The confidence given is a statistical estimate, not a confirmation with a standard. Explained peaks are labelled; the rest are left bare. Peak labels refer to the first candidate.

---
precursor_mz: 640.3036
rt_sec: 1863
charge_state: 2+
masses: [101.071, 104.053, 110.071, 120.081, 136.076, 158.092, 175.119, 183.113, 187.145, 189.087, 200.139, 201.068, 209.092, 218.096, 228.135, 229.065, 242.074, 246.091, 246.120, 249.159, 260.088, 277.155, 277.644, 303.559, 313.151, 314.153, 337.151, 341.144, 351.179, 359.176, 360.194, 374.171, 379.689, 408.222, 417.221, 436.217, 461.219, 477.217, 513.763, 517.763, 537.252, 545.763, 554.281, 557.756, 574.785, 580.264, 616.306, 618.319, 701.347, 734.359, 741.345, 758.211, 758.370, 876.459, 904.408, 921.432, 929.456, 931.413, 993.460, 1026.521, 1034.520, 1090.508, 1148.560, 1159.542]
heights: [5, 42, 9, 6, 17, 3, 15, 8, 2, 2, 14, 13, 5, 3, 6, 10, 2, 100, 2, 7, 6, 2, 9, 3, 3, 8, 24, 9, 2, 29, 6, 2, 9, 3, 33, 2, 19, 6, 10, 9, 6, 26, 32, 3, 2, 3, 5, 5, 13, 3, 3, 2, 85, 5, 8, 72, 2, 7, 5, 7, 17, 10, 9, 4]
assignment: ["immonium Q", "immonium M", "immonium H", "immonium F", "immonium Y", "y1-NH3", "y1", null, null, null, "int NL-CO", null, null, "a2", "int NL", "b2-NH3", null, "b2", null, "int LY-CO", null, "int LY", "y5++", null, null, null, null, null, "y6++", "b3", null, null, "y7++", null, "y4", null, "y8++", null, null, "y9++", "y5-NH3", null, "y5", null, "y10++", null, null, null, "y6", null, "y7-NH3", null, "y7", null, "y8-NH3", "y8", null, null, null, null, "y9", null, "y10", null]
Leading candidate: MNLYGFHGGQR
Estimated confidence: almost certain, 99%
PTMs: none; Intensity explained: 75%; Bond coverage: 8 of 10; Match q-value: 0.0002; From protein: Tenascin-X (TNXB, P22105); Order not fixed by the main ion series: G8-Q10

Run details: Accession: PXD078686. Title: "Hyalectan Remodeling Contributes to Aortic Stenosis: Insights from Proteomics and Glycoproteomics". Sample source (organism): Homo sapiens. Human aortic valve leaflets from heart transplant donors (controls) and from patients with calcific aortic valve disease, the latter split into noncalcified and calcified regions, were profiled by extracellular matrix proteomics to study hyalectan remodelling. This dataset holds the guanidine hydrochloride (core matrisome) extracts. The sample: material: aortic valve leaflet; extract: 4 M guanidine hydrochloride extract (core matrisome), deglycosylated. Peptides were produced with trypsin as the protease. Fragmentation: HCD; instrument: Q Exactive HF.